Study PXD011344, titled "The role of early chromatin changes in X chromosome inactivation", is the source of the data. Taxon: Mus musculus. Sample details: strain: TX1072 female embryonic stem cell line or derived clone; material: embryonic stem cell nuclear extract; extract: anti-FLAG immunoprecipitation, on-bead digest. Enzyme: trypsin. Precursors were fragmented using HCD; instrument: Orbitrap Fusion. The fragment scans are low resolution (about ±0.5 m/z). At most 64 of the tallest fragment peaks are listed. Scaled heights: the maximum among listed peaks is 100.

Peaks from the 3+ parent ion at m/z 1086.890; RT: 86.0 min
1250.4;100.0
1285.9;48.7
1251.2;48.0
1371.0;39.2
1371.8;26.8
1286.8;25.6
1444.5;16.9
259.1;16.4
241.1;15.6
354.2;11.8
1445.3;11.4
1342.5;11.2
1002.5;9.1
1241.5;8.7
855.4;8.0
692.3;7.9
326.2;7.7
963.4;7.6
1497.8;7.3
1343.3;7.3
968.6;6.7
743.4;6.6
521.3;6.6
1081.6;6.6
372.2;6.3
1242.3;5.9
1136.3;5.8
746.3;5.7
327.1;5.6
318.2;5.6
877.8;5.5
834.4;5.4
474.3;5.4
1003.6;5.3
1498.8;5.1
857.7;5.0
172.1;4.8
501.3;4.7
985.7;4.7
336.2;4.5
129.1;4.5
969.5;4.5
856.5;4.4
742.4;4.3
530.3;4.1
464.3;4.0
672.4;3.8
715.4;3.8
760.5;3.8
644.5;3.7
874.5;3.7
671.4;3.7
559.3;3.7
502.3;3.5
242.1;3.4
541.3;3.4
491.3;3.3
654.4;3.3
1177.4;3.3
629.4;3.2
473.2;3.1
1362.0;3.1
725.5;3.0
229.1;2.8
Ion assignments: {"464.3": "y4", "521.3": "y5 +G", "318.2": "y6++ +N", "692.3": "y7 +G", "855.4": "y8 +Y", "968.6": "y9 +L", "1081.6": "y10 +I", "541.3": "y10++", "1497.8": "y14", "985.7": "y18++", "1136.3": "y21++ +VSD", "1250.4": "y23++ +PM", "1285.9": "y24++ +A", "1342.5": "y25++ +L", "1371.0": "y26++ +G", "1444.5": "y27++ +F", "172.1": "b2 +GN", "259.1": "b3 +S", "372.2": "b4 +I", "760.5": "b8", "129.1": "y1-H2O", "241.1": "b3-H2O", "354.2": "b4-H2O", "501.3": "b5-H2O", "559.3": "b6-NH3", "671.4": "b7-H2O", "672.4": "b7-NH3", "742.4": "b8-H2O", "743.4": "b8-NH3", "491.3": "a5", "1241.5": "y23-NH3++ or y23-H2O++", "856.5": "y8 iso1", "969.5": "y9 iso1", "1498.8": "y14 iso1"}
Rank 1: GNSIFGLAPMVSDTDKKPFTAILYGNGPGYK, 0.99
Modifications: none | Chemical formula: C149H228N36O44S | Calculated monoisotopic mass: 3257.6431 Da | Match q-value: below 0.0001 | Stretches of unproven order: G1-N2, P9-M10, V11-D13, T14-K17, P18-A21, P28-K31